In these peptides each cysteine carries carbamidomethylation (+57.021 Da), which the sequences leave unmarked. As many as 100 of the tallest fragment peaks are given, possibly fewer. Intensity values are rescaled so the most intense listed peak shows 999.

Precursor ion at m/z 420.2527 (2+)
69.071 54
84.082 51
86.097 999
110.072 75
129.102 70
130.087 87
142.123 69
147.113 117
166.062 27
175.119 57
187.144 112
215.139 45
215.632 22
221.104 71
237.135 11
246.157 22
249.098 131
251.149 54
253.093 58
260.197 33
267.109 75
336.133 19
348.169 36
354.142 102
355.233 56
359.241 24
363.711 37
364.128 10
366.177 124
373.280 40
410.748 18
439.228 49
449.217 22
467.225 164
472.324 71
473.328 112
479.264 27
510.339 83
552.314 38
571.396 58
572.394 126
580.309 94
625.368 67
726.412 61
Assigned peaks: 147.113 y1 +K | 260.197 y2 +I | 373.280 y3 +L | 510.339 y4 +H | 625.368 y5 +D | 726.412 y6 +T | 363.711 y6++ | 215.139 b2 +IT | 467.225 b4 +DH | 580.309 b5 +L | 129.102 y1-H2O | 130.087 y1-NH3 | 449.217 b4-H2O | 187.144 a2 | 439.228 a4 | 552.314 a5 | 251.149 int(HL) | 253.093 int(DH) | 336.133 int(TDH-H2O) | 354.142 int(TDH) | 84.082 imm K-NH3 | 86.097 imm L/I | 110.072 imm H
Best hit: ITDHLIK
Reliability: 99%
Modified residues: none; Formula: C38H66N10O11; Protein's organism: Frankia alni; Observed mass: 838.491 Da
Apparently also in the isolation window: EHVLLAR (2+, m/z 419.25): 175.119 y1 | 246.157 y2 | 267.109 b2 | 359.241 y3 | 366.177 b3 | 472.324 y4 | 479.264 b4 | 571.396 y5

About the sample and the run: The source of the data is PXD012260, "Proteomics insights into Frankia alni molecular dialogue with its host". The sample derives from Frankia alni ACN14a. Sample details: strain: ACN14a. Digestion protease: trypsin. Note that the instrument was Q Exactive.